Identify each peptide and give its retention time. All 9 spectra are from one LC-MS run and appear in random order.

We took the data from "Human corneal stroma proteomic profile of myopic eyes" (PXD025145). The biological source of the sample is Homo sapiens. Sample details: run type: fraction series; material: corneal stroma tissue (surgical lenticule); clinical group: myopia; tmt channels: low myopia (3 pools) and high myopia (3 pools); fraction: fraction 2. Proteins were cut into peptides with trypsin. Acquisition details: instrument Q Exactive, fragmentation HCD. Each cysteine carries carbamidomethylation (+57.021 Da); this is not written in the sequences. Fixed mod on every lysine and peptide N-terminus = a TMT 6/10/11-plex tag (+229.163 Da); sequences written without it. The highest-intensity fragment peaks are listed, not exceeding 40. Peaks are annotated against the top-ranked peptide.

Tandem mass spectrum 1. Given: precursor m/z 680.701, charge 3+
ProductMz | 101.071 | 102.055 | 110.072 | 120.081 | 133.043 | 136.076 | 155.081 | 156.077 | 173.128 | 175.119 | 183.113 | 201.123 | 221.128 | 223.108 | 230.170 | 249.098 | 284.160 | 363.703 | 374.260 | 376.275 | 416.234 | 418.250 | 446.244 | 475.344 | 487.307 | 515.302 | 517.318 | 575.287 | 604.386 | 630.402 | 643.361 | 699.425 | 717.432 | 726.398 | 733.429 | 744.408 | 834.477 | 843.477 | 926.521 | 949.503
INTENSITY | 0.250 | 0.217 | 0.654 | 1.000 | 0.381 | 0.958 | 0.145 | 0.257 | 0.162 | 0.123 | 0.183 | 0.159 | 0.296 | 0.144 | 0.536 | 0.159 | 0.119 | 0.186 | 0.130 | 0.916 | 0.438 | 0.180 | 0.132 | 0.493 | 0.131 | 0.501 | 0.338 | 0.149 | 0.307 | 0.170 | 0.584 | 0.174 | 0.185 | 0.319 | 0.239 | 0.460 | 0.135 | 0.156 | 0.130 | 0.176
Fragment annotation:
y1 376.275
y2 475.344
y3 604.386
y4 733.429
y5 834.477
y6 949.503
b2 416.234
b3 515.302
b4 643.361
b5 744.408
b6 843.477
b5-H2O 726.398
b7-H2O 926.521
a3 487.307
internal TV-CO 173.128
internal TV-H2O 183.113
internal TV 201.123
immonium Q 101.071
immonium E 102.055
immonium F 120.081
cleaved tag 230.170
Possible sequences:
1) GEVQTVTFDTEEVK	99%
Eluted at 54.6 min

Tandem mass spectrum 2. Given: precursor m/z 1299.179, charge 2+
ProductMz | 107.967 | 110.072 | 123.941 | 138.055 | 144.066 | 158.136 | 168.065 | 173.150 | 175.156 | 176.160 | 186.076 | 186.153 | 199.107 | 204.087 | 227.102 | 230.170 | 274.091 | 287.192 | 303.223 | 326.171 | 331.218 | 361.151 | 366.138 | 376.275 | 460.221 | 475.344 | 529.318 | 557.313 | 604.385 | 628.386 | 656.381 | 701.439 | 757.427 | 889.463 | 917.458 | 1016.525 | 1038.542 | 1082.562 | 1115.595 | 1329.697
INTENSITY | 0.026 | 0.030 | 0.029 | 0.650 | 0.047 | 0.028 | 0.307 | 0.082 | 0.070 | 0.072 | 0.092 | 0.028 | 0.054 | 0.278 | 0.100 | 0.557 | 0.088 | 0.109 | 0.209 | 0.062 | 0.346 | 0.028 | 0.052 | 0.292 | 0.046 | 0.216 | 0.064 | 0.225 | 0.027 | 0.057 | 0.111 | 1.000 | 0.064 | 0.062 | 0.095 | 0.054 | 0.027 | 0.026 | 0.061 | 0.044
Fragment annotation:
y1 376.275
y2 475.344
y3 604.385
y4 701.439
y7 1082.562
b1 331.218
b3 557.313
b4 656.381
b5 757.427
b6 917.458
b7 1016.525
b8 1115.595
b10 1329.697
a1 303.223
a3 529.318
a4 628.386
a6 889.463
internal PE-CO 199.107
internal PE 227.102
internal PEV 326.171
internal VTC 361.151
internal VTCV 460.221
immonium H 110.072
cleaved tag 230.170
Possible sequences:
1) TPEVTCVVVDVSHEDPEVK	99%
Eluted at 63.6 min

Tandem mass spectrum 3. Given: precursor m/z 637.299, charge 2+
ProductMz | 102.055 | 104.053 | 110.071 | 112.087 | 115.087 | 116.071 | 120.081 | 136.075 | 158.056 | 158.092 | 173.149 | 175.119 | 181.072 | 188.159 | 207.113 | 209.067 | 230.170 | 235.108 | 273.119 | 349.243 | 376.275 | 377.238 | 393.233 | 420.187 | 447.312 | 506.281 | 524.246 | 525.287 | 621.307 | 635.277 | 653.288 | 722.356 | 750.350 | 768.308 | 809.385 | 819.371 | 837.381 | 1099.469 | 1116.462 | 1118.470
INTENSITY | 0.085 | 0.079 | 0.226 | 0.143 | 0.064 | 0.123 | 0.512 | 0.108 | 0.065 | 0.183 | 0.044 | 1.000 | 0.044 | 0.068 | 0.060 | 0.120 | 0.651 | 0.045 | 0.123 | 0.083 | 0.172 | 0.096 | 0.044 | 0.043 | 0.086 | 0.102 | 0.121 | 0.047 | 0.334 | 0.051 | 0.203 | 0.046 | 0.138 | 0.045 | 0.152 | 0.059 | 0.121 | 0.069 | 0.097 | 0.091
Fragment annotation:
y1 175.119
y4 524.246
y5 653.288
y6 768.308
b1 377.238
b2 506.281
b3 621.307
b4 750.350
b5 837.381
b7 1099.469
y1-NH3 158.092
y2-NH3 273.119
y3-NH3 420.187
y5-H2O 635.277
b5-H2O 819.371
a1 349.243
a4 722.356
a5 809.385
internal SF-CO 207.113
internal SF 235.108
immonium E 102.055
immonium R-NH3 112.087
immonium F 120.081
cleaved tag 230.170
Possible sequences:
1) FEDESFDR	99%
Eluted at 40.0 min

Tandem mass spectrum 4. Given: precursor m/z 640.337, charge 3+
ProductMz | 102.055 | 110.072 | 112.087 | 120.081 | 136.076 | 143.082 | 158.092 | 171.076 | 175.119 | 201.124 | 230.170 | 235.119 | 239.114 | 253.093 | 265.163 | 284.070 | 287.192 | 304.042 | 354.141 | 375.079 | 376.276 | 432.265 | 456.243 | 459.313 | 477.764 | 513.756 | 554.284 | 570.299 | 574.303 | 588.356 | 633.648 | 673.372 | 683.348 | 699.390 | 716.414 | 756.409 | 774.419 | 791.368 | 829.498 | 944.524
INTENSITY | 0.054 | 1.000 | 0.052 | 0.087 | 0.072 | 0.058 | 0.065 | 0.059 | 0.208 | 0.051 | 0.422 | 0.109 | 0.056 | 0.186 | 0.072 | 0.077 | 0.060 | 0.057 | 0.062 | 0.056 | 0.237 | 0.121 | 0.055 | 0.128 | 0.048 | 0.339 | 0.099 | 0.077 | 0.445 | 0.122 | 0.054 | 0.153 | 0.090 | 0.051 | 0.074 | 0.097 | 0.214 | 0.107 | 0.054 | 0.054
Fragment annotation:
y1 376.276
b1 287.192
b4 574.303
b5 673.372
b6 774.419
b7 2+ 456.243
b8 2+ 513.756
b9 2+ 570.299
y2-CH4SO 459.313
y3-CH4SO 588.356
y4-CH4SO 716.414
y5-CH4SO 829.498
y6-CH4SO 944.524
b6-H2O 756.409
internal VT 201.124
internal TH 239.114
internal HD 253.093
internal THD 354.141
immonium E 102.055
immonium H 110.072
cleaved tag 230.170
Possible sequences:
1) GTADVTHDLQEM(ox)K	99%
Eluted at 34.2 min

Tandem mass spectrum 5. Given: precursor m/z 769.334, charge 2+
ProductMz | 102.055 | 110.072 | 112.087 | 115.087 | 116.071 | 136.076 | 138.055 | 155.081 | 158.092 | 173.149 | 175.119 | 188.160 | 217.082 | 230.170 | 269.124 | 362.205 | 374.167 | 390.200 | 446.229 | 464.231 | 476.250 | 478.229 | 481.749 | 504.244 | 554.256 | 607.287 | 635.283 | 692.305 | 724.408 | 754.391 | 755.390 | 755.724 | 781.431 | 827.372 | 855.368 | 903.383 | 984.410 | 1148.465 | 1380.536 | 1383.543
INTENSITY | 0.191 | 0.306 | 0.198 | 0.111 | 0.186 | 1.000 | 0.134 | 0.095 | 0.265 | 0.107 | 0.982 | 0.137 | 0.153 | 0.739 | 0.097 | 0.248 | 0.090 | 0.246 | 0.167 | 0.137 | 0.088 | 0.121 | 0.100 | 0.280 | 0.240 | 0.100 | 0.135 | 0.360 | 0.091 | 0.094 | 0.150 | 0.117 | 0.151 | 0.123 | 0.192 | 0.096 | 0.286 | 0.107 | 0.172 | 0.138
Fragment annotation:
y1 175.119
y4 554.256
y7 903.383
y9 1148.465
b1 390.200
b2 504.244
b3 635.283
b4 692.305
b5 855.368
b6 984.410
y1-NH3 158.092
y3-NH3 374.167
a1 362.205
a2 476.250
a3 607.287
a5 827.372
internal SE 217.082
immonium E 102.055
immonium R-NH3 112.087
immonium Y 136.076
cleaved tag 230.170
Possible sequences:
1) CNMGYEYSER	99%
Eluted at 27.1 min

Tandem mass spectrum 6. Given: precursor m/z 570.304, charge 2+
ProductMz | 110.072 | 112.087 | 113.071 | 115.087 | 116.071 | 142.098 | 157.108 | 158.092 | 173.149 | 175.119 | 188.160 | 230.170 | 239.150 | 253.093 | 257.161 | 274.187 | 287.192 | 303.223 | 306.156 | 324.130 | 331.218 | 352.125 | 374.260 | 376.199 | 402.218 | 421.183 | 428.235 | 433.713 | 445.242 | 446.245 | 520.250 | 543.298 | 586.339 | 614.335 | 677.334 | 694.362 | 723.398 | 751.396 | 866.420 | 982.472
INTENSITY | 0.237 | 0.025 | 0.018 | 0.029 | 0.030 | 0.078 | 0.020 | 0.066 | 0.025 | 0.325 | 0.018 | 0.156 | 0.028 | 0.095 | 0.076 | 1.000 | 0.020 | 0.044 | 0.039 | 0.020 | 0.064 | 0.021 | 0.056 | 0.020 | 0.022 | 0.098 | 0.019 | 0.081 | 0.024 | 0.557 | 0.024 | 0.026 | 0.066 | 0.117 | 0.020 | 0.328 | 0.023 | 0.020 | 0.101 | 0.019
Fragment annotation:
y1 175.119
y2 274.187
y6 694.362
b1 331.218
b2 446.245
b3 543.298
b4 614.335
b5 751.396
b5 2+ 376.199
b6 866.420
b6 2+ 433.713
y1-H2O 157.108
y1-NH3 158.092
y2-NH3 257.161
y6-NH3 677.334
b2-H2O 428.235
a1 303.223
a4 586.339
a5 723.398
internal HD 253.093
internal PAH 306.156
internal AHD 324.130
internal DPAH 421.183
internal PAHDV 520.250
immonium H 110.072
immonium R-NH3 112.087
cleaved tag 230.170
Possible sequences:
1) TDPAHDVR	99%
Eluted at 8.7 min

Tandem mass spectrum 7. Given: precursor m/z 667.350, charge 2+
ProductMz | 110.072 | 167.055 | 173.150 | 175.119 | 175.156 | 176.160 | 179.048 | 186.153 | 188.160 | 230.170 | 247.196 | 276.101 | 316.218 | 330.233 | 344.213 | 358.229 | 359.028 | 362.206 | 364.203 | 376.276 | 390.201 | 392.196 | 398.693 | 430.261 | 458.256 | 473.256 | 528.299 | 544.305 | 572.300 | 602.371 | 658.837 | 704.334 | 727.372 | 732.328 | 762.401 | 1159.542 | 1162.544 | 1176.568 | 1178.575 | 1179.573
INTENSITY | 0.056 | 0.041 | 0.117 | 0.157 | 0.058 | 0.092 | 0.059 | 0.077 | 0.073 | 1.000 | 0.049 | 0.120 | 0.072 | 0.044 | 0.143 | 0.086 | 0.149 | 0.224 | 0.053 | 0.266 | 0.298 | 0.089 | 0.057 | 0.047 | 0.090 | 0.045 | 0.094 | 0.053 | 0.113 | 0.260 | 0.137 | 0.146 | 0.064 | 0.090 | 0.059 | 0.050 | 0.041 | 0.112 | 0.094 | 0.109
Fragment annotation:
y1 376.276
y3 602.371
y4 762.401
b1 344.213
b2 458.256
b3 572.300
b4 732.328
a1 316.218
a2 430.261
a3 544.305
a4 704.334
parent-NH3 2+ 658.837
cleaved tag 230.170
Possible sequences:
1) NNNCPEK	98%
Eluted at 11.1 min

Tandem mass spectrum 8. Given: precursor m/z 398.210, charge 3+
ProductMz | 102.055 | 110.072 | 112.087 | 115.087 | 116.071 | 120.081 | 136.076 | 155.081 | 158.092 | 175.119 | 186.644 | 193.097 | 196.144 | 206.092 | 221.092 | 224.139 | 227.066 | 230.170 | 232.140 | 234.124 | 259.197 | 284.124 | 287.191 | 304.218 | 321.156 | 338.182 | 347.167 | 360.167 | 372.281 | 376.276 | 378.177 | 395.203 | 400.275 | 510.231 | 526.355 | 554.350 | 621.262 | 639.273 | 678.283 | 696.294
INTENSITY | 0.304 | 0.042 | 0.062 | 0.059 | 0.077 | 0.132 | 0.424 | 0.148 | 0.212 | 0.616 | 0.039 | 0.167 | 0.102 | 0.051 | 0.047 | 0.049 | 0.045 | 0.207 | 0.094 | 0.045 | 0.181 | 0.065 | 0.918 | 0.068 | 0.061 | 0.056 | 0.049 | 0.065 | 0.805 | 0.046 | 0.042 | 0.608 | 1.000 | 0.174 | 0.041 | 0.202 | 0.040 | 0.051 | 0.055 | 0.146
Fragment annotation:
y1 175.119
y2 338.182
y3 395.203
y4 510.231
y5 639.273
y6 696.294
b1 287.191
b2 400.275
b4 554.350
y1-NH3 158.092
y2-NH3 321.156
y3-NH3 378.177
y5-H2O 621.262
y6-H2O 678.283
a1 259.197
a2 372.281
a4 526.355
internal PG 155.081
internal GY-CO 193.097
internal GY 221.092
internal PGE 284.124
immonium E 102.055
immonium R-NH3 112.087
immonium Y 136.076
cleaved tag 230.170
Possible sequences:
1) GIPGEDGYR	99%
Eluted at 27.9 min

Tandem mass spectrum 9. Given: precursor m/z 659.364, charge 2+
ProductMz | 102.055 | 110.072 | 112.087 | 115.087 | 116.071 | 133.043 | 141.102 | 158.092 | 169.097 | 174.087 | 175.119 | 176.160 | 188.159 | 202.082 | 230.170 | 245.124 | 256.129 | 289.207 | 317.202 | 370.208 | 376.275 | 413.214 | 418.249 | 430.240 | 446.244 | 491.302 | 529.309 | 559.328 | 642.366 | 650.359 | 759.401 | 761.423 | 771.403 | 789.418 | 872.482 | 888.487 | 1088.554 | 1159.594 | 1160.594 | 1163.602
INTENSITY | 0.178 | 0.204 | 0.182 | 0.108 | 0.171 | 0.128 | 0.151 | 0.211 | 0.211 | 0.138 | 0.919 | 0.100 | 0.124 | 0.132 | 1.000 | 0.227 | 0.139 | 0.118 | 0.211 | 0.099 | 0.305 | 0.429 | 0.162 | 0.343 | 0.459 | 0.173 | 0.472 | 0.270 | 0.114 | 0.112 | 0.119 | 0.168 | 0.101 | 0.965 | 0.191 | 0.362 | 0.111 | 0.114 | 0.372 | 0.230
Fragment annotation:
y1 175.119
y4 430.240
y5 529.309
y7 759.401
y8 872.482
b1 317.202
b2 446.244
b3 559.328
b5 789.418
b6 888.487
y1-NH3 158.092
y2-NH3 245.124
y4-NH3 413.214
b4-H2O 642.366
b5-H2O 771.403
a1 289.207
a2 418.249
a5 761.423
parent-H2O 2+ 650.359
internal PA-CO 141.102
internal PA 169.097
internal PAS 256.129
immonium E 102.055
immonium R-NH3 112.087
cleaved tag 230.170
Possible sequences:
1) SELTEVPASR	99%
Eluted at 29.9 min